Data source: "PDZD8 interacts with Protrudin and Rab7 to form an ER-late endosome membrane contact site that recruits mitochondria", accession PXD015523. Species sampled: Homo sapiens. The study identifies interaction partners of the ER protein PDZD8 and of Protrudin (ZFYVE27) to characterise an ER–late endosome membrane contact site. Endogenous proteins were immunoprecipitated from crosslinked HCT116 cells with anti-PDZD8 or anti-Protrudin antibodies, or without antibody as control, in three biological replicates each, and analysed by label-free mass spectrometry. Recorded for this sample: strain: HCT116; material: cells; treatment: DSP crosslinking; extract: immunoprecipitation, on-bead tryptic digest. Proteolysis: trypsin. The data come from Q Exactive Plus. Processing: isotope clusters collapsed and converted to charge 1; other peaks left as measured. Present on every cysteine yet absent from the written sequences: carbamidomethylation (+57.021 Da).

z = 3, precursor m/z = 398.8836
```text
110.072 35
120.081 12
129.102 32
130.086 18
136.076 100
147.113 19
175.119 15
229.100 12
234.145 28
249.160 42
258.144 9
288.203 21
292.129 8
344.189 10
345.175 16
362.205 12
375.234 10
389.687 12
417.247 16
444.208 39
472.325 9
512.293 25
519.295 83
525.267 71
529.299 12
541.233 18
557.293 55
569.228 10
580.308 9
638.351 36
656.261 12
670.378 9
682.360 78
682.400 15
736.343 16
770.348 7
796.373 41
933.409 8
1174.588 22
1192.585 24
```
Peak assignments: 147.11 (y(1) +K), 234.15 (y(2) +S), 362.21 (y(3) +Q), 525.27 (y(4) +Y), 638.35 (y(5) +L), 258.14 (b(2) +KE), 444.21 (b(4) +DA), 557.29 (b(5) +L), 670.38 (b(6) +L), 129.10 (y(1)-H2O), 130.09 (y(1)-NH3), 344.19 (y(3)-H2O), 345.18 (a(3)), 529.30 (a(5)), 292.13 (internal-YQ), 136.08 (immonium Y)
Likeliest peptide: KEDALLYQSK
Confidence: firm
Mods: none; Monoisotopic mass: 1193.6292 Da; Precursor mass error: -0.2 ppm; Backbone bonds with an ion: 7 of 9; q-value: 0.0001; Precursor neutral mass: 1193.629 Da; Order not shown by the fragments: K1-E2, D3-A4